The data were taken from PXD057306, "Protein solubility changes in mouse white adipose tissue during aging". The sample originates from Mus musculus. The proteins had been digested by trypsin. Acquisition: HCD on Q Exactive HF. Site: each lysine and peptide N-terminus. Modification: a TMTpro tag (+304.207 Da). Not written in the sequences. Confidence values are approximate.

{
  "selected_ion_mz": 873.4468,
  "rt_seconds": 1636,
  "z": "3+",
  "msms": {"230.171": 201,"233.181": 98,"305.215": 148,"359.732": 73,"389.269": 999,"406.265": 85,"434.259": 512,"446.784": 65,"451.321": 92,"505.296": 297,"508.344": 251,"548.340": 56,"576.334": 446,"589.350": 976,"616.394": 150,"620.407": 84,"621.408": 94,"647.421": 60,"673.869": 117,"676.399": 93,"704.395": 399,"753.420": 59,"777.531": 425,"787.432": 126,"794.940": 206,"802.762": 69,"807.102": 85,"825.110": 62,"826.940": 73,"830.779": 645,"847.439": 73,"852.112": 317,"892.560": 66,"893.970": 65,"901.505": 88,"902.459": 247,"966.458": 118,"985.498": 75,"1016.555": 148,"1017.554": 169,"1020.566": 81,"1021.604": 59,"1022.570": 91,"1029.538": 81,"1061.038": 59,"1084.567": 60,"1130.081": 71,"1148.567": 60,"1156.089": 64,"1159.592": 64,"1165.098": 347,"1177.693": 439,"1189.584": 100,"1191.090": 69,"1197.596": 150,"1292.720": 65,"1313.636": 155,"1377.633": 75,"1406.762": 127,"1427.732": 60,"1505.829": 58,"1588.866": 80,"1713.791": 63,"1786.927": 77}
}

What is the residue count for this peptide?
The peptide is 18 residues long.

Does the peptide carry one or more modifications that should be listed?
Yes. Reportable: oxidation on M5 and oxidation on M7.

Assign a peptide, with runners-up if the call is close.
EAAQM(+15.99)DM(+15.99)VNDGVEDLRGK
Match probability: 99%

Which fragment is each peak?
305.215 → whole tag
389.269 → y4++
406.265 → a1
434.259 → b1
446.784 → y5++
451.321 → y1
505.296 → b2
508.344 → y2
548.340 → a3
576.334 → b3
589.350 → y8++
647.421 → y3-NH3
676.399 → a4
704.395 → b4
753.420 → y11++
777.531 → y4
787.432 → b5-CH4SO
794.940 → y12-CH4SO++
826.940 → y12++
852.112 → precursor-CH4SO+++
892.560 → y5
902.459 → b6-CH4SO
966.458 → b6
1021.604 → y6
1148.567 → b8-CH4SO
1177.693 → y8
1292.720 → y9
1377.633 → b10-CH4SO
1406.762 → y10
1505.829 → y11
1588.866 → y12-CH4SO

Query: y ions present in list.
y1, y2, y4, y5, y6, y8, y9, y10, y11 and y12.

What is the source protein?
Glutathione S-transferase P 1 (Gstp1, P19157), residues 86 to 103.